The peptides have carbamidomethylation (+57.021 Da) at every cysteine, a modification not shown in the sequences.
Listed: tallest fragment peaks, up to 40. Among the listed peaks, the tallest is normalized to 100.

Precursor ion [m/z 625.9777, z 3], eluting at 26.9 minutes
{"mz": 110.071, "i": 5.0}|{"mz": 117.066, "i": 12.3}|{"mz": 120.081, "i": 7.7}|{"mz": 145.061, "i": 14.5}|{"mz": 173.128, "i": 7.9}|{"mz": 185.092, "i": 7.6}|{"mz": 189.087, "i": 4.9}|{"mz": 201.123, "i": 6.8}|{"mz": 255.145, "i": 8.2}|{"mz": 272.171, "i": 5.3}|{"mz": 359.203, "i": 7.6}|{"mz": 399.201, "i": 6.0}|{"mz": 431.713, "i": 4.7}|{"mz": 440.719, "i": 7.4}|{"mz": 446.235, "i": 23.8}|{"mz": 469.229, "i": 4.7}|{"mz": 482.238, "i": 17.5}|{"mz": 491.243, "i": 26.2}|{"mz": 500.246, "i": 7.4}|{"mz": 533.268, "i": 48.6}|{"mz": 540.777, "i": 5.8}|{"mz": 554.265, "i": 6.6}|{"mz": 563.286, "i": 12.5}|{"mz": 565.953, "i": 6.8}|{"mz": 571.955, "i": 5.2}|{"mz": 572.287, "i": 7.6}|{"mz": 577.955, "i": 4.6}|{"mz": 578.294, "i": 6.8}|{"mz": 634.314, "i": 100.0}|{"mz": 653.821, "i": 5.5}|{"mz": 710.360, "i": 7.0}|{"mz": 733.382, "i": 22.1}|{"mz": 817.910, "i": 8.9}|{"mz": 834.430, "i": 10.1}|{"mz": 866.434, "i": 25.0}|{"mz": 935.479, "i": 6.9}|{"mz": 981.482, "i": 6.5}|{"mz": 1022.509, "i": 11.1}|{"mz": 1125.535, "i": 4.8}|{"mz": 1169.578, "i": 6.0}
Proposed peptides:
#1 GSPSLQHFSTTVTSSSPR | near certain
Theoretical neutral mass: 1874.9123 Da; Explained intensity: 75%; Bonds covered: 13 of 17; Source protein: Uncharacterized protein (BN1205_062040, V4YRN2); Location: 49-66; Species: Toxoplasma gondii; Stretches of unproven order: G1-S2, S4-Q6, P17-R18
Assignments:
{"mz": 110.071, "i": 5.0} [imm. H]|{"mz": 117.066, "i": 12.3} [a2]|{"mz": 120.081, "i": 7.7} [imm. F]|{"mz": 145.061, "i": 14.5} [b2]|{"mz": 173.128, "i": 7.9} [int. SL-CO]|{"mz": 185.092, "i": 7.6} [int. SP]|{"mz": 189.087, "i": 4.9} [int. ST]|{"mz": 201.123, "i": 6.8} [int. SL]|{"mz": 255.145, "i": 8.2} [y2-NH3]|{"mz": 272.171, "i": 5.3} [y2]|{"mz": 359.203, "i": 7.6} [y3]|{"mz": 399.201, "i": 6.0} [n/a]|{"mz": 431.713, "i": 4.7} [n/a]|{"mz": 440.719, "i": 7.4} [n/a]|{"mz": 446.235, "i": 23.8} [y4]|{"mz": 469.229, "i": 4.7} [n/a]|{"mz": 482.238, "i": 17.5} [n/a]|{"mz": 491.243, "i": 26.2} [n/a]|{"mz": 500.246, "i": 7.4} [n/a]|{"mz": 533.268, "i": 48.6} [y5]|{"mz": 540.777, "i": 5.8} [n/a]|{"mz": 554.265, "i": 6.6} [n/a]|{"mz": 563.286, "i": 12.5} [n/a]|{"mz": 565.953, "i": 6.8} [n/a]|{"mz": 571.955, "i": 5.2} [n/a]|{"mz": 572.287, "i": 7.6} [n/a]|{"mz": 577.955, "i": 4.6} [y16(3+)]|{"mz": 578.294, "i": 6.8} [y16(3+) iso1]|{"mz": 634.314, "i": 100.0} [y6]|{"mz": 653.821, "i": 5.5} [y12(2+)]|{"mz": 710.360, "i": 7.0} [int. PSLQHF]|{"mz": 733.382, "i": 22.1} [y7]|{"mz": 817.910, "i": 8.9} [y15(2+)]|{"mz": 834.430, "i": 10.1} [y8]|{"mz": 866.434, "i": 25.0} [y16(2+)]|{"mz": 935.479, "i": 6.9} [y9]|{"mz": 981.482, "i": 6.5} [n/a]|{"mz": 1022.509, "i": 11.1} [y10]|{"mz": 1125.535, "i": 4.8} [b11-H2O]|{"mz": 1169.578, "i": 6.0} [y11]

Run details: Species: Toxoplasma gondii RH. About 2 billion tachyzoites given 150 µM biotin for 24 h, lysed in RIPA, streptavidin magnetic bead enrichment, on-bead trypsin digestion, C18 desalting; nano-UPLC C18 30-min gradient, Q Exactive DDA top-20 HCD, positive mode. Conditions of this sample: strain: RH Δku80 TATi; material: tachyzoites; treatment: biotin; dose: 150 µM; time: 24 h; medium: ED1 medium in human foreskin fibroblasts; extract: streptavidin pulldown. Proteolysis was carried out with trypsin. Acquisition was done on Q Exactive.